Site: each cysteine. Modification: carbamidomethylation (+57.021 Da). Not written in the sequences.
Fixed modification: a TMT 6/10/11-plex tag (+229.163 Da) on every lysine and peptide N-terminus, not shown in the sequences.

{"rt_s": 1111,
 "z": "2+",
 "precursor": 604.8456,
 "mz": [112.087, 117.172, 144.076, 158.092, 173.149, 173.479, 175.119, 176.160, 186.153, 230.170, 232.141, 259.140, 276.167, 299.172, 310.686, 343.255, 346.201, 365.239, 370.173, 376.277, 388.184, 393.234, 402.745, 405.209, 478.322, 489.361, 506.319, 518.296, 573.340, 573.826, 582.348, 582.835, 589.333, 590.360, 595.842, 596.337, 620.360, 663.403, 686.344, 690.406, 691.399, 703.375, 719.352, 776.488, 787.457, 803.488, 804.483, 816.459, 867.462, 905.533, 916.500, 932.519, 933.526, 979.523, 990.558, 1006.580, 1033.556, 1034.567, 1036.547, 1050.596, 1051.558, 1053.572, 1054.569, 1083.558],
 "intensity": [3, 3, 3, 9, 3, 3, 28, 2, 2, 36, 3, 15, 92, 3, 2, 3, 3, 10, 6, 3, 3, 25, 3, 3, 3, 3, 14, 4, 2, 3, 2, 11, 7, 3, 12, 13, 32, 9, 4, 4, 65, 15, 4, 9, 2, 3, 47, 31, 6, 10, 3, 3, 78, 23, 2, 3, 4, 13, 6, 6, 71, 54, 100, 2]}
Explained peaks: 175.119 is y1 +R, 276.167 is y2 +T, 405.209 is y3 +E, 518.296 is y4 +I, 589.333 is y5 +A, 703.375 is y6 +N, 816.459 is y7 +L, 393.234 is b1 +Y, 506.319 is b2 +L, 620.360 is b3 +N, 691.399 is b4 +A, 804.483 is b5 +I, 933.526 is b6 +E, 1034.567 is b7 +T, 158.092 is y1-NH3, 259.140 is y2-NH3, 388.184 is y3-NH3, 686.344 is y6-NH3, 787.457 is b5-NH3, 916.500 is b6-NH3, 365.239 is a1, 478.322 is a2, 663.403 is a4, 776.488 is a5, 905.533 is a6, 1006.580 is a7, 595.842 is p-H2O^2+, 596.337 is p-NH3^2+, 299.172 is internal LNA, 112.087 is immonium R-NH3, 230.170 is intact tag
Ranked matches:
  YLNAIETR, probability 99%
Error: +0.2 ppm | Backbone bonds with an ion: 7 of 7 | Protein match: BRO1 domain-containing protein (CHLRE_01g004350v5, A0A2K3E4X9) | Organism: Chlamydomonas reinhardtii | Observed mass: 1207.677 Da

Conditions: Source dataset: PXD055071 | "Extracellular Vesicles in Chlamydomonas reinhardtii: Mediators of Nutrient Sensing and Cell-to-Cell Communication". Species: Chlamydomonas reinhardtii. The sample: material: extracellular vesicles from culture medium. Protein digestion was performed with trypsin. The instrument was Orbitrap Fusion, and the fragmentation method was HCD.